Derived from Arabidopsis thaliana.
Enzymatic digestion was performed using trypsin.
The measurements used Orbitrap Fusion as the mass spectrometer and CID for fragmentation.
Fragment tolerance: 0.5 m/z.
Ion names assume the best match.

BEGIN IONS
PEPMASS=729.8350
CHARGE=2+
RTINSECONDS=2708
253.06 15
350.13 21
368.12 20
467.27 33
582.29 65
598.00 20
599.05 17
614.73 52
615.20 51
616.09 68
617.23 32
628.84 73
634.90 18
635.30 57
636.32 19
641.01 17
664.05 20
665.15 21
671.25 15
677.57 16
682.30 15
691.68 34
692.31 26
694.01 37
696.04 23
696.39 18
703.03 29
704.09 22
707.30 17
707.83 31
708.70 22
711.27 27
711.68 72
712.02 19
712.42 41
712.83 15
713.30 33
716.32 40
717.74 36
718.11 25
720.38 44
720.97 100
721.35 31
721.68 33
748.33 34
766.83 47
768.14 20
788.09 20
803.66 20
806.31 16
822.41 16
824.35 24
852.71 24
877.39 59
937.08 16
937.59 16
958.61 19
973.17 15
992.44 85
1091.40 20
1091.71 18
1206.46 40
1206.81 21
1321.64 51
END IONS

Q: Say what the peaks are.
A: 635.30: y5+ | 748.33: y6+ | 877.39: y7+ | 992.44: y8+ | 1091.40: y9+ | 1206.46: y10+ | 1321.64: y11+ | 253.06: b2+ | 368.12: b3+ | 467.27: b4+ | 582.29: b5+ | 711.27: b6+ | 824.35: b7+ | 350.13: b3-H2O+ | 806.31: b7-H2O+ | 720.97: prec-H2O++ | 721.68: prec-NH3++ | 636.32: y5+ iso1

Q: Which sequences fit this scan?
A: HDDVDEIFNQAR [99%]

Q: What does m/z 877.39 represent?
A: The signal at m/z 877.39 corresponds to y7+, namely the last 7 residues (EIFNQAR), charge 1+.

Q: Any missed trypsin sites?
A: Zero missed sites.

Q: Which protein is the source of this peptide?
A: Plant UBX domain-containing protein 3 (PUX3, Q9SUG6), residues 63 to 74; it is shared, with other genes numbering 2.

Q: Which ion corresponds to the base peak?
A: At m/z 720.97: prec-H2O++, corresponding to the whole peptide after loss of water.